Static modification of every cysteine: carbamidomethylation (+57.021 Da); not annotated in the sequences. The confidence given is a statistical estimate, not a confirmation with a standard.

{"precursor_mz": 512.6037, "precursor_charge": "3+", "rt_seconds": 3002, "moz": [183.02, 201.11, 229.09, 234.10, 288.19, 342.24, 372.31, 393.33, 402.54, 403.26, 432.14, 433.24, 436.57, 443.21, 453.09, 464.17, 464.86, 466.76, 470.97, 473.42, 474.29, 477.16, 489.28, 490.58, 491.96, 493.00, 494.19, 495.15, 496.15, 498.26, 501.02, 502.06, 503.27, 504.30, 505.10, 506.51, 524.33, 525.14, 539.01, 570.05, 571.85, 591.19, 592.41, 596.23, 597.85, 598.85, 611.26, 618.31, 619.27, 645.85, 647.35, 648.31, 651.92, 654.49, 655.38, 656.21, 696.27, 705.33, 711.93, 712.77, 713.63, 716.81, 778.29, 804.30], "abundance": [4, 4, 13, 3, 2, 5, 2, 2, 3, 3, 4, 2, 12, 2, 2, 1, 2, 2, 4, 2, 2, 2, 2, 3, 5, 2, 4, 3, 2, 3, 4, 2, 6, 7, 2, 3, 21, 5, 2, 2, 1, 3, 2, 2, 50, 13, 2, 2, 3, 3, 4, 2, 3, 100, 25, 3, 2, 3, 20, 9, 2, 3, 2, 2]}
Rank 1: LDLFDKVNVEESK
Reliability: near certain
Molecular formula: C68H110N16O24 | Calculated mass: 1534.7879 Da | Error: +0.9 ppm | Bond coverage: 9 of 12 | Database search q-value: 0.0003 | Precursor neutral mass: 1534.789 Da | Order not fixed by the main ion series: V9-E11, S12-K13
Assignments:
mz,ion
201.11,a2
229.09,b2
234.10,y2
342.24,b3
436.57,y11 3+
466.76,y8 2+
473.42,b8 2+
489.28,b4
524.33,y9 2+
591.19,y5
597.85,y10 2+
651.92,b11 2+
654.49,y11 2+
705.33,y6
711.93,y12 2+
804.30,y7

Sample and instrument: The proteins underwent trypsin digestion. Fragmentation method: CID. MS2 resolution: low (0.5 m/z tolerance).